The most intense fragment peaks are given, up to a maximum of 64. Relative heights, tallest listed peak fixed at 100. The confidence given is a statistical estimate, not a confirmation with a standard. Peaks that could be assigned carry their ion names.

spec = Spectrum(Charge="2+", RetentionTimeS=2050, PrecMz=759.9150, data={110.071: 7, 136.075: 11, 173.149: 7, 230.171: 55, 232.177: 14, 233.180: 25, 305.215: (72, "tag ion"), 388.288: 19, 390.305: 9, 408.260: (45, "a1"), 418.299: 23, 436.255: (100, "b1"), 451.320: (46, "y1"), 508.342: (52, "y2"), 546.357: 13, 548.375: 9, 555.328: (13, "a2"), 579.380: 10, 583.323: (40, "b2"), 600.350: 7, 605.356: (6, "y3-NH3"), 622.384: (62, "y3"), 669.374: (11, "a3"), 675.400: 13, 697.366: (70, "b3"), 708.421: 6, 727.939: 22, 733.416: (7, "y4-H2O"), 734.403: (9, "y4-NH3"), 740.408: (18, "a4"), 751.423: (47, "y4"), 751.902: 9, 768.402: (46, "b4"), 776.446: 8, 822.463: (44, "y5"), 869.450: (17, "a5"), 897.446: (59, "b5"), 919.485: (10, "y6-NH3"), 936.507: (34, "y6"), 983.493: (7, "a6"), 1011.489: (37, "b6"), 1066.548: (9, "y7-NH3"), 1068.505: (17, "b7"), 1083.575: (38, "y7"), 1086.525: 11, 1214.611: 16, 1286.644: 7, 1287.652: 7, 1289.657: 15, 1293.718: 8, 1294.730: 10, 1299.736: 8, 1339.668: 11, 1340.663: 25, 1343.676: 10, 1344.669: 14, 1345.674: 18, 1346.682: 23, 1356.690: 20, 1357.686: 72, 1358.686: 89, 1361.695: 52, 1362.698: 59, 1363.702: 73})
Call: (tmtpro)-MFNAENGK(tmtpro)
Probability: 99%
Alternatives: none close
Modifications: a TMTpro tag on the N-terminus and a TMTpro tag on K8 | Formula: C54[13C]14H109N13[15N]4O19S | Calculated mass: 1517.8157 Da | Explained intensity: 53% | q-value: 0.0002 | From protein: Transaldolase (TALDO1, P37837) | Position in protein: 330-337 | Neutral mass: 1517.815 Da | Stretches of unproven order: none

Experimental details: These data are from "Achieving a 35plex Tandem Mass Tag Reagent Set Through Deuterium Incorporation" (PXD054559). Species of origin: Homo sapiens. The study extends TMTpro isobaric tagging to a 35-plex set by adding deuterium-containing reporter variants, normalising non-deuterated and deuterated channels as separate sub-plexes joined by a bridge channel. The approach was applied to compare protein expression between human cell lines and to a cysteine chemoproteomics experiment for compounds binding Pin1 cysteine-113. Conditions of this sample: material: cells. Proteins were subjected to digestion with trypsin. Fragmentation = HCD.